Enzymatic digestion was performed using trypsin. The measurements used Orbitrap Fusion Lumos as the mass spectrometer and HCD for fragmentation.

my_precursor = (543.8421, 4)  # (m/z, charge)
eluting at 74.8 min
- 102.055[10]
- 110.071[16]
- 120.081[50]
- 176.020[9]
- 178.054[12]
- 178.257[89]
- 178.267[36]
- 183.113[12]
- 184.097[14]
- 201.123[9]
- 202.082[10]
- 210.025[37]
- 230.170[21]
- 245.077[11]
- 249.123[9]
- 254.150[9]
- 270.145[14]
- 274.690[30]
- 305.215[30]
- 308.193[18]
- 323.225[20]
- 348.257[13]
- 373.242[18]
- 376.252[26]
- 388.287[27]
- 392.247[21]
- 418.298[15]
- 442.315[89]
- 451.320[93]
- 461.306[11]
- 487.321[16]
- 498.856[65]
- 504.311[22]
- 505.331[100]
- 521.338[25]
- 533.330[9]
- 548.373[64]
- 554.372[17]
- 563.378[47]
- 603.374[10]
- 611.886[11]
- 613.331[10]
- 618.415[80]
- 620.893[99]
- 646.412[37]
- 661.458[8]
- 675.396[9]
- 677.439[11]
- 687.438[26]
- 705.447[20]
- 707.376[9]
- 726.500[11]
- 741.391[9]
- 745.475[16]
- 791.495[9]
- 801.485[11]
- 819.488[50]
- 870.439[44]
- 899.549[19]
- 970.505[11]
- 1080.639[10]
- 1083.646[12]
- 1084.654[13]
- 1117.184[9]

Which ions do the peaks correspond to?
505.331 = b2, 620.893 = y5(2+), 451.320 = y1, 442.315 = y2(2+), 618.415 = b3, 498.856 = y3(2+), 819.488 = b5, 563.378 = y4(2+), 305.215 = whole tag, 687.438 = b4-H2O, 392.247 = b1, 705.447 = b4, 554.372 = y4-H2O(2+), 487.321 = b2-H2O, 183.113 = int(LS-H2O), 801.485 = b5-H2O, 677.439 = y6(2+), 245.077 = int(DE), 611.886 = y5-H2O(2+), 202.082 = int(SN), 102.055 = imm(E), 201.123 = int(LS), 791.495 = a5

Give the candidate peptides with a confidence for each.
(tmtpro)-SLLSNLDEIK(tmtpro)K(tmtpro)
Conf.: high, 99%